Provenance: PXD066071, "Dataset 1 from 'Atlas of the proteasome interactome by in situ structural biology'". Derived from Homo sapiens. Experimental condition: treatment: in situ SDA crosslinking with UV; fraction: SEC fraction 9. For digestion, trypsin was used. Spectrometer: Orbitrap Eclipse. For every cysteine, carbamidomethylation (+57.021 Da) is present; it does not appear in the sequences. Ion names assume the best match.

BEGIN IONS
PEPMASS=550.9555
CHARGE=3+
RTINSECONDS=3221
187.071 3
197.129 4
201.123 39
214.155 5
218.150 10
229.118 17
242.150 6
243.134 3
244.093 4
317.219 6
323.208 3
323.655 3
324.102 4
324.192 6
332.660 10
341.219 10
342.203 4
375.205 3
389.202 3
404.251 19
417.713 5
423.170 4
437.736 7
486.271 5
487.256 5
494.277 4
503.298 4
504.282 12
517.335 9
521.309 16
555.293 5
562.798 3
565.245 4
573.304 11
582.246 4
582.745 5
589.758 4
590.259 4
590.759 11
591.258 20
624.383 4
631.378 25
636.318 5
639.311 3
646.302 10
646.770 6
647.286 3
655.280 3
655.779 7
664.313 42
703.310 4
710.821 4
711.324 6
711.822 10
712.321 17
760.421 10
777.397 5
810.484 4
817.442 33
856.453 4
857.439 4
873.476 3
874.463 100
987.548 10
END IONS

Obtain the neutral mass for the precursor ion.
A neutral mass of 1649.845 Da follows from (m/z − 1.00728) × 3.

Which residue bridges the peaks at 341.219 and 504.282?
Taking the difference yields 163.063, in agreement with tyrosine (Y), residue mass 163.063.

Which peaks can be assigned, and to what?
y2+ 218.150 | y3+ 317.219 | y4+ 404.251 | y5+ 517.335 | y6+ 631.378 | y7+ 760.421 | y8+ 817.442 | y9+ 874.463 | y9++ 437.736 | y10+ 987.548 | y10++ 494.277 | b2+ 242.150 | b3+ 341.219 | b4+ 504.282 | b5+ 664.313 | b6+ 777.397 | y2-NH3+ 201.123 | y9-H2O+ 856.453 | y9-NH3+ 857.439 | b3-H2O+ 323.208 | b3-NH3+ 324.192 | b4-H2O+ 486.271 | b4-NH3+ 487.256 | b5-H2O+ 646.302 | b5-NH3+ 647.286 | a2+ 214.155 | a5+ 636.318 | int. GE 187.071 | int. EN 244.093 | int. YC 324.102 | int. VYC 423.170

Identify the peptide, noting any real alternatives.
QIVYCIGGENLSVAK
How sure: 0.99

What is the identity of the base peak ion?
That peak, m/z 874.463, is y9+: the last 9 residues (GGENLSVAK), charge 1+.

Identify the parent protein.
26S proteasome non-ATPase regulatory subunit 5 (PSMD5, Q16401), residues 129 to 143.